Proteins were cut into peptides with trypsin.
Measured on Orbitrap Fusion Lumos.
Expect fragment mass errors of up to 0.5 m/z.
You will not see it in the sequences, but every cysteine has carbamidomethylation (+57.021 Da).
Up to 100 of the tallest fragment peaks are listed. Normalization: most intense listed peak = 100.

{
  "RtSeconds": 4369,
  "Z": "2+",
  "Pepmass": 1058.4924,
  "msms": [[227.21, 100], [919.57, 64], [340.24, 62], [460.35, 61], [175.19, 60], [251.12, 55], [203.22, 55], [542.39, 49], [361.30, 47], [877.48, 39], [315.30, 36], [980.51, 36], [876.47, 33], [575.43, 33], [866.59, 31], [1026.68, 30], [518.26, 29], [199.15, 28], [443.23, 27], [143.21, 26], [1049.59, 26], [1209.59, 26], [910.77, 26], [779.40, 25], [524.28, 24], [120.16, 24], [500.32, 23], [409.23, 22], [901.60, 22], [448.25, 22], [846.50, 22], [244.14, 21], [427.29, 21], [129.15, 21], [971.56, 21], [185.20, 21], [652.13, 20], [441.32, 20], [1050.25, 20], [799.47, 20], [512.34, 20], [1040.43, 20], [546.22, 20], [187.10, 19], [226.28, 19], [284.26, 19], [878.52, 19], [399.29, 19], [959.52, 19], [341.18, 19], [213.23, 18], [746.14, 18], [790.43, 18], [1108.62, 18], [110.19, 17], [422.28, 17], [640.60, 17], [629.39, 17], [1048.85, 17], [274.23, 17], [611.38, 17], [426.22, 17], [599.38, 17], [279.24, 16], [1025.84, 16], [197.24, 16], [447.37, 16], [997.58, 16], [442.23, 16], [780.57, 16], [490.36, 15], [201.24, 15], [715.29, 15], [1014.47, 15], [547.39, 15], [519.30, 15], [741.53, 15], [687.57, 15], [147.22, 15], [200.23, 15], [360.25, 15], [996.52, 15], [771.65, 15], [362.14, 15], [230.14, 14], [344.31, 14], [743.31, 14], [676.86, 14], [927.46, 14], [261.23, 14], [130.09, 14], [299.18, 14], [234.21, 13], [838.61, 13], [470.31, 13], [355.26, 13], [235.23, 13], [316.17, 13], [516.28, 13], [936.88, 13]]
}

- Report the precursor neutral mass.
  The value is 2114.970 Da, the product of (m/z − 1.00728) and 2.

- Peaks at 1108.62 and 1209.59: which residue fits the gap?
  The gap amounts to 100.97; the matching residue is threonine (T) at residue mass 101.05.

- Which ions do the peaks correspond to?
  175.19,y1 +R
274.23,y2 +V
361.30,y3 +S
460.35,y4 +V
575.43,y5 +D
779.40,y7 +GF
866.59,y8 +S
980.51,y9 +N
1108.62,y10 +Q
1209.59,y11 +T
919.57,y17 2+
279.24,b2 +FM
261.23,b2-H2O
251.12,a2
1049.59,precursor-H2O 2+
362.14,y3 isotope
780.57,y7 isotope

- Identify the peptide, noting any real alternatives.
  FMPELSDSTQNSGFDVSVR
Assignment confidence: fairly confident, 90%

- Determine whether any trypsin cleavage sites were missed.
  None present.